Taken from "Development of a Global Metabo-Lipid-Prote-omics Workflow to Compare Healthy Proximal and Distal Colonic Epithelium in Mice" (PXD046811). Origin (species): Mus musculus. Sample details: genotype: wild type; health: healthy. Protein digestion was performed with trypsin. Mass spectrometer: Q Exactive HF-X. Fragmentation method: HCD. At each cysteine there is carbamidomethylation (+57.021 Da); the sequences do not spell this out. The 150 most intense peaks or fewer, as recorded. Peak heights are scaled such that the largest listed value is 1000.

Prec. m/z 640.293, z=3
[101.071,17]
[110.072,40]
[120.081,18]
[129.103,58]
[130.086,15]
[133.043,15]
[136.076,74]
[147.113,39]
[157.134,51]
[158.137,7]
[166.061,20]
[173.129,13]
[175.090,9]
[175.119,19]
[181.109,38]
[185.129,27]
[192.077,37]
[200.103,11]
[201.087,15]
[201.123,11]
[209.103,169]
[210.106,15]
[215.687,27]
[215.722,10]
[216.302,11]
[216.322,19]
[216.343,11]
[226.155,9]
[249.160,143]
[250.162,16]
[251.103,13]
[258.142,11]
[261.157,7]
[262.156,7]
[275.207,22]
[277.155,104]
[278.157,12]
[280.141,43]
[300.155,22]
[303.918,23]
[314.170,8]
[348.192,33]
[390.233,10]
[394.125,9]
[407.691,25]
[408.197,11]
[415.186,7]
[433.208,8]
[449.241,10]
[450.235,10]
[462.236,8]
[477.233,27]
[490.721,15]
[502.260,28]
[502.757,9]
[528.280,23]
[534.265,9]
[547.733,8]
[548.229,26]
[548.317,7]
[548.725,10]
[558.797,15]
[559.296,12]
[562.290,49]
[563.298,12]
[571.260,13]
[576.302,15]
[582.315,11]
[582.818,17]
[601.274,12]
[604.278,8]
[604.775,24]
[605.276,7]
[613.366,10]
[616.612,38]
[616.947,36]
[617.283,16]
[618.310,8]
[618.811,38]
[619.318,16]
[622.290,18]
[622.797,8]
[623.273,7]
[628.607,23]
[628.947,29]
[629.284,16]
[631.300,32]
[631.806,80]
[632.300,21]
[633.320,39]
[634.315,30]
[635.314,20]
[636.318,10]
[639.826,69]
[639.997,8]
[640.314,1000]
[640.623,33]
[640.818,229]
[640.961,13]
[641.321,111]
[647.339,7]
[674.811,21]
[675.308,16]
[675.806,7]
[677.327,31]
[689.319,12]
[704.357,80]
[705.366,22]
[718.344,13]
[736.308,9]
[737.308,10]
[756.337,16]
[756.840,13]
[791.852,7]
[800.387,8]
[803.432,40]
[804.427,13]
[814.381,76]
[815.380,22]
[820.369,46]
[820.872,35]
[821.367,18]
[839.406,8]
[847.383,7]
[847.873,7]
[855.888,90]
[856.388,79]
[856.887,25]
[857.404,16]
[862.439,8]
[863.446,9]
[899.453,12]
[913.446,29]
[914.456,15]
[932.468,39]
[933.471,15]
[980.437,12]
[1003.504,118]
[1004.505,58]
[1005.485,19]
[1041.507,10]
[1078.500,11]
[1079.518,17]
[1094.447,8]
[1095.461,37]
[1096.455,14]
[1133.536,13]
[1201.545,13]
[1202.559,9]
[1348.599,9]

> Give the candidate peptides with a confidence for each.
  AHAGAYFCQVHDTQGTR	99%

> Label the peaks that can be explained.
209.103 is b2, 855.888 is y15 2+, 856.388 is y15 2+ iso1, 814.381 is y7, 136.076 is imm Y, 562.290 is y5, 820.369 is y14 2+, 280.141 is b3, 110.072 is imm H, 181.109 is a2, 616.612 is y16 3+, 616.947 is y16 3+ iso1, 820.872 is y14 2+ iso1, 677.327 is y6, 913.446 is y8, 856.887 is y15 2+ iso2, 407.691 is y7 2+, 815.380 is y7 iso1, 674.811 is y11 2+, 175.119 is y1, 120.081 is imm F, 821.367 is y14 2+ iso2, 101.071 is imm Q, 675.308 is y11 2+ iso1, 617.283 is y16 3+ iso2, 756.337 is y12 2+, 133.043 is imm C(cam), 914.456 is y8 iso1, 210.106 is b2 iso1, 1201.545 is y10, 571.260 is b6, 756.840 is y12 2+ iso1, 601.274 is y10 2+, 563.298 is y5 iso1, 408.197 is y7 2+ iso1, 200.103 is AGA internal, 1041.507 is y9, 1348.599 is y11, 1202.559 is y10 iso1, 847.383 is y15-NH3 2+, 675.806 is y11 2+ iso2, 791.852 is y13 2+
Probable co-eluting peptide: YLAEVAAGDDKK (2+, m/z 640.33): 147.113 is y1, 275.207 is y2, 277.155 is b2, 348.192 is b3, 390.233 is y3, 477.233 is b4, 576.302 is b5, 633.320 is y6, 647.339 is b6, 704.357 is y7, 932.468 is y9, 1003.504 is y10